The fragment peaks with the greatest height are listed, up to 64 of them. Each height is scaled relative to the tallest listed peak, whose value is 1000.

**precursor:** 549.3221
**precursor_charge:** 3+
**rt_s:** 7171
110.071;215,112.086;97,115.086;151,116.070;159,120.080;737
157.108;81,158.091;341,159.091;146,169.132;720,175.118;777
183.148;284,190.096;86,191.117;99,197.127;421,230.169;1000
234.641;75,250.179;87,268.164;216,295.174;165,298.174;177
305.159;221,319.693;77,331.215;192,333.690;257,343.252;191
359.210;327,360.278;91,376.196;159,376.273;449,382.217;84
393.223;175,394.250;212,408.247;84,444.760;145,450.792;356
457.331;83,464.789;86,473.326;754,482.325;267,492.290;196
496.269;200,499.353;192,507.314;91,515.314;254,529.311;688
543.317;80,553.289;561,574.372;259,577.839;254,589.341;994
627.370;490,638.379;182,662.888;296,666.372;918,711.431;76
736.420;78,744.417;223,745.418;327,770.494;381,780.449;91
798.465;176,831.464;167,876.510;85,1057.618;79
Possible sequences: {"(tmt)-LRQTSLEPVAFR": "99%"}
Precursor neutral mass: 1644.944 Da
Order taken from the database: Q3-S5
Matched peaks: Imm-R-NH3 112.086, Imm-F 120.080, y1-H2O 157.108, y1-NH3 158.091, internal-PV-CO 169.132, y1 175.118, internal-PV 197.127, tag ion 230.169, b2^2+ 250.179, internal-PVA 268.164, y5^2+ 295.174, y2-NH3 305.159, b1 343.252, y3-NH3 376.196, y3 393.223, b5^2+ 408.247, b6^2+ 464.789, b2-NH3 482.325, y4 492.290, b2 499.353, b7^2+ 529.311, p-H2O^3+ 543.317, b8^2+ 577.839, y5 589.341, b9^2+ 627.370, b10^2+ 662.888, b4-NH3 711.431, b11^2+ 736.420, b5-NH3 798.465, y7 831.464, b7 1057.618

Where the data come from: Species listed for the study: Mus musculus and Rattus norvegicus. Proteolysis: trypsin. The instrument in this experiment was Q Exactive HF.